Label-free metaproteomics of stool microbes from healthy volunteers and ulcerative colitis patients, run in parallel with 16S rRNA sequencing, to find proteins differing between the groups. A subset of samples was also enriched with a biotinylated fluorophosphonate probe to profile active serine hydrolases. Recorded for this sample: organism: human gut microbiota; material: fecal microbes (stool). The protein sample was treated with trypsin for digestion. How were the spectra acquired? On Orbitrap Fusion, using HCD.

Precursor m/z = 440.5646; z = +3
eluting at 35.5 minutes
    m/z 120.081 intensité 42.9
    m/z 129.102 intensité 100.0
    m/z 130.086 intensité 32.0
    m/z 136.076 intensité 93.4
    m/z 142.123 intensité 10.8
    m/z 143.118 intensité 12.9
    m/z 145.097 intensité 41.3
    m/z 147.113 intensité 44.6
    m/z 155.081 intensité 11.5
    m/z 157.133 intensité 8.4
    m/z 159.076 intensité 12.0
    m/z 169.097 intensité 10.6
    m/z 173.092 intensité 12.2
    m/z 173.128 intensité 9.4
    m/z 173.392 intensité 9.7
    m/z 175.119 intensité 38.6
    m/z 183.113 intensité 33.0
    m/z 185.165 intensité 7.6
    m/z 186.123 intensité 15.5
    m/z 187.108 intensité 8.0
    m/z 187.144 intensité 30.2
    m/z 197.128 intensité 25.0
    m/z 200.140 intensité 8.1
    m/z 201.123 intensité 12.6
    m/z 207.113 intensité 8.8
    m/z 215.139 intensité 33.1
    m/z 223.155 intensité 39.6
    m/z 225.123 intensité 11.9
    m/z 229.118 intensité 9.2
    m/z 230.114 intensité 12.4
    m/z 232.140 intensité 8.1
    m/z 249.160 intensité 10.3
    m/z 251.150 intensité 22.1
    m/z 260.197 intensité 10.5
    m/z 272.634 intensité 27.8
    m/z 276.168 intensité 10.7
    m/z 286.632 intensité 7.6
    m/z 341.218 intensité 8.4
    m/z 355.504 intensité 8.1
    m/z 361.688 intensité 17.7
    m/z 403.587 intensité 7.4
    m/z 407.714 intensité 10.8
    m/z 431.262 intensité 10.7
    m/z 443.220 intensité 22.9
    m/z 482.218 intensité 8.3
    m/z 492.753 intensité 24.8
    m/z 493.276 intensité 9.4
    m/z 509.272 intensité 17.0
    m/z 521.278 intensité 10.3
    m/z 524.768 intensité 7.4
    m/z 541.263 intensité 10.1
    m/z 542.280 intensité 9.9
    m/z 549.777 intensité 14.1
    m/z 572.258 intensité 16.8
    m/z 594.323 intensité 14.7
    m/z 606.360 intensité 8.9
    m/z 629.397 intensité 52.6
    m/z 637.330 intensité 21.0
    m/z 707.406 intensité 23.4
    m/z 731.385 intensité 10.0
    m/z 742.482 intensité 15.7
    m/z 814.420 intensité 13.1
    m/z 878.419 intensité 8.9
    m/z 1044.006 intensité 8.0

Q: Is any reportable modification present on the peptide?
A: Yes. What should be reported: oxidation on M6.

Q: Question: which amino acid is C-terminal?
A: The residue is lysine (K).

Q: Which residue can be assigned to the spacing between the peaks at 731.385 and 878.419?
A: Spacing 147.034 -> methionine (M) with oxidation, residue mass 147.035.

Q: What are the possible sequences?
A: LTGAVM(ox)HYGNLK
Confidence: 99%
Next best: nothing close

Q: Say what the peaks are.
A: 129.102 (y1-H2O) | 130.086 (y1-NH3) | 136.076 (Imm-Y) | 147.113 (y1) | 187.144 (a2) | 197.128 (b2-H2O) | 215.139 (b2) | 230.114 (internal TGA) | 260.197 (y2) | 431.262 (y4) | 524.768 (y9^2) | 594.323 (y5) | 731.385 (y6) | 814.420 (y7-CH4SO) | 878.419 (y7)

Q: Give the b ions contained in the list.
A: b2.

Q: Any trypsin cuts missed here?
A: No missed cleavages.